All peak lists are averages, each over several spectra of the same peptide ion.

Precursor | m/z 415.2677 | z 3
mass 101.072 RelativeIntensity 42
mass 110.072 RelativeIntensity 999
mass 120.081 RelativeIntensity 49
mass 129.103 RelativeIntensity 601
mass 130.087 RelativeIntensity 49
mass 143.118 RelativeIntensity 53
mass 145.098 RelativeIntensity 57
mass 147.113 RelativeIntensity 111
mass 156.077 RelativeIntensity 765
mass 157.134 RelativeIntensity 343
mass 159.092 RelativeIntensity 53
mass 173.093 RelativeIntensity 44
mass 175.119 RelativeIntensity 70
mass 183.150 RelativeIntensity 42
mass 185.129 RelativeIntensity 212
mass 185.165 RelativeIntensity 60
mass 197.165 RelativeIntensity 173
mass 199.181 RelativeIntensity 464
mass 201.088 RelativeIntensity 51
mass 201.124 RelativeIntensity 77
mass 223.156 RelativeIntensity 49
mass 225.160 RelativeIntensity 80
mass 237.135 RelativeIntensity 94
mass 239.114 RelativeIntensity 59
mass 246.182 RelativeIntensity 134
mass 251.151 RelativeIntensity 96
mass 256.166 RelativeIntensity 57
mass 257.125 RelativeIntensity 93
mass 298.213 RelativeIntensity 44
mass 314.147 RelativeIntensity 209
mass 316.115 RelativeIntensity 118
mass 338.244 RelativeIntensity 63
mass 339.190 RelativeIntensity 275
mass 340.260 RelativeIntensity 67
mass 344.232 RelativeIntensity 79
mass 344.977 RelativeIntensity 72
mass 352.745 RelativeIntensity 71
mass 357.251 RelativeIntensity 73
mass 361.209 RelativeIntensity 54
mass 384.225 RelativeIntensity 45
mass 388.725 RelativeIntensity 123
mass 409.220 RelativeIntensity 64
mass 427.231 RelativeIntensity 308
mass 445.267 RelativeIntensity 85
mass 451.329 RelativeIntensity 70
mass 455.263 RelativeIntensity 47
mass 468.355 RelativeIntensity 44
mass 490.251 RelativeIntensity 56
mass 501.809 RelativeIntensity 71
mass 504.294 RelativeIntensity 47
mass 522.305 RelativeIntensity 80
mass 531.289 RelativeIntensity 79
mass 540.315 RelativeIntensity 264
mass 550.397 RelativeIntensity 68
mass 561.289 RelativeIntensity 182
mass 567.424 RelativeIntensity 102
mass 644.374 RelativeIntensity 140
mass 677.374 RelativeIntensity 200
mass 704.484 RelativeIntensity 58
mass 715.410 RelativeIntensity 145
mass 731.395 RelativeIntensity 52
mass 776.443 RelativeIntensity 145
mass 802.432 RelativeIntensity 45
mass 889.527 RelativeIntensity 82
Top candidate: KLIIVHLLGTH, secure, 99%
Modifications: none | Chemical formula: C59H102N16O13 | Intensity explained: 55% | Cleavages seen: 9 of 10 | Protein: Phosphoethanolamine transferase EptC (eptC, P0CB39) | Species: Escherichia coli
Interpreted peaks:
mass 101.072 RelativeIntensity 42 ann n/a
mass 110.072 RelativeIntensity 999 ann immonium H
mass 120.081 RelativeIntensity 49 ann n/a
mass 129.103 RelativeIntensity 601 ann n/a
mass 130.087 RelativeIntensity 49 ann n/a
mass 143.118 RelativeIntensity 53 ann n/a
mass 145.098 RelativeIntensity 57 ann n/a
mass 147.113 RelativeIntensity 111 ann n/a
mass 156.077 RelativeIntensity 765 ann y1
mass 157.134 RelativeIntensity 343 ann n/a
mass 159.092 RelativeIntensity 53 ann n/a
mass 173.093 RelativeIntensity 44 ann n/a
mass 175.119 RelativeIntensity 70 ann n/a
mass 183.150 RelativeIntensity 42 ann n/a
mass 185.129 RelativeIntensity 212 ann n/a
mass 185.165 RelativeIntensity 60 ann n/a
mass 197.165 RelativeIntensity 173 ann n/a
mass 199.181 RelativeIntensity 464 ann n/a
mass 201.088 RelativeIntensity 51 ann n/a
mass 201.124 RelativeIntensity 77 ann n/a
mass 223.156 RelativeIntensity 49 ann int. HL-CO
mass 225.160 RelativeIntensity 80 ann b2-NH3
mass 237.135 RelativeIntensity 94 ann int. VH
mass 239.114 RelativeIntensity 59 ann y2-H2O
mass 246.182 RelativeIntensity 134 ann n/a
mass 251.151 RelativeIntensity 96 ann int. HL
mass 256.166 RelativeIntensity 57 ann n/a
mass 257.125 RelativeIntensity 93 ann y2
mass 298.213 RelativeIntensity 44 ann n/a
mass 314.147 RelativeIntensity 209 ann y3
mass 316.115 RelativeIntensity 118 ann n/a
mass 338.244 RelativeIntensity 63 ann b3-NH3
mass 339.190 RelativeIntensity 275 ann y6^2
mass 340.260 RelativeIntensity 67 ann int. LII
mass 344.232 RelativeIntensity 79 ann b6-NH3^2
mass 344.977 RelativeIntensity 72 ann n/a
mass 352.745 RelativeIntensity 71 ann b6^2
mass 357.251 RelativeIntensity 73 ann n/a
mass 361.209 RelativeIntensity 54 ann n/a
mass 384.225 RelativeIntensity 45 ann n/a
mass 388.725 RelativeIntensity 123 ann y7^2
mass 409.220 RelativeIntensity 64 ann y4-H2O
mass 427.231 RelativeIntensity 308 ann y4
mass 445.267 RelativeIntensity 85 ann y8^2
mass 451.329 RelativeIntensity 70 ann b4-NH3
mass 455.263 RelativeIntensity 47 ann n/a
mass 468.355 RelativeIntensity 44 ann b4
mass 490.251 RelativeIntensity 56 ann n/a
mass 501.809 RelativeIntensity 71 ann y9^2
mass 504.294 RelativeIntensity 47 ann n/a
mass 522.305 RelativeIntensity 80 ann y5-H2O
mass 531.289 RelativeIntensity 79 ann n/a
mass 540.315 RelativeIntensity 264 ann y5
mass 550.397 RelativeIntensity 68 ann b5-NH3
mass 561.289 RelativeIntensity 182 ann n/a
mass 567.424 RelativeIntensity 102 ann b5
mass 644.374 RelativeIntensity 140 ann n/a
mass 677.374 RelativeIntensity 200 ann y6
mass 704.484 RelativeIntensity 58 ann b6
mass 715.410 RelativeIntensity 145 ann n/a
mass 731.395 RelativeIntensity 52 ann n/a
mass 776.443 RelativeIntensity 145 ann y7
mass 802.432 RelativeIntensity 45 ann n/a
mass 889.527 RelativeIntensity 82 ann y8

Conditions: The sample was sourced from Escherichia coli. Which fragmentation method? HCD.